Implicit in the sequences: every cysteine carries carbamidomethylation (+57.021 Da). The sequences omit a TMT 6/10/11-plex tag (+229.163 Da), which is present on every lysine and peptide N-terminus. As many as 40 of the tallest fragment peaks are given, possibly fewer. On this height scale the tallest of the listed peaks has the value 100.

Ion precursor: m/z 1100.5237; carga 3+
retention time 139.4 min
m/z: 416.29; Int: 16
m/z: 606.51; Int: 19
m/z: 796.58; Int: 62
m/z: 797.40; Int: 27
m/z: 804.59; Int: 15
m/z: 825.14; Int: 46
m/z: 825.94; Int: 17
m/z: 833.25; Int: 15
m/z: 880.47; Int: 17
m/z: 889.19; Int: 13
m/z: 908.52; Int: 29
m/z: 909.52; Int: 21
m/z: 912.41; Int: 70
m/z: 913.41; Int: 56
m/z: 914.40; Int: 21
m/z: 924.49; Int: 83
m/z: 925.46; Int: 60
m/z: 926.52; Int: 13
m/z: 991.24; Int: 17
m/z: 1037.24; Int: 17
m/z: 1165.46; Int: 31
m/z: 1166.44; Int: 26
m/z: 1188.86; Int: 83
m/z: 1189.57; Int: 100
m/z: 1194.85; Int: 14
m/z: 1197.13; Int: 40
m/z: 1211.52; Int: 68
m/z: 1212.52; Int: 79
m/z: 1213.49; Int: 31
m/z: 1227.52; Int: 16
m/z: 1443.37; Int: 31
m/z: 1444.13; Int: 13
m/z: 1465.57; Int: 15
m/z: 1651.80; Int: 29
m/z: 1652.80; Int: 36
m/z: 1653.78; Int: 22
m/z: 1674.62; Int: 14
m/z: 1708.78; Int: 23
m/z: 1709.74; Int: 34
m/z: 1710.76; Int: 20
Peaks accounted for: 606.51 y13++, 796.58 y17++, 825.14 y18++, 880.47 a8 or y19-NH3++, 889.19 y19++, 908.52 b8, 909.52 b8 iso1, 912.41 y10, 991.24 y21++, 1194.85 b23++, 1211.52 y13, 1651.80 b15, 1652.80 b15 iso1, 1708.78 b16
Best hit: GLP(ox)GPP(ox)GAP(ox)GP(ox)QGFQGPPGEP(ox)GEPGGSGPMGPR 15%; else GLP(ox)GP(ox)P(ox)GAP(ox)GPQGFQGPPGEP(ox)GEPGGSGPMGPR 5%; else GLP(ox)GPP(ox)GAP(ox)GPQGFQGPP(ox)GEP(ox)GEPGGSGPMGPR 5%
Observed mass: 3298.549 Da

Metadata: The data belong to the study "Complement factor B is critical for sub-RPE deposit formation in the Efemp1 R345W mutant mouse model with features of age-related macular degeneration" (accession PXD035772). Derived from Mus musculus. Digestion was done with trypsin. Fragmentation was carried out by CID, with Orbitrap Fusion Lumos as the instrument. MS2 resolution: low (0.5 m/z tolerance).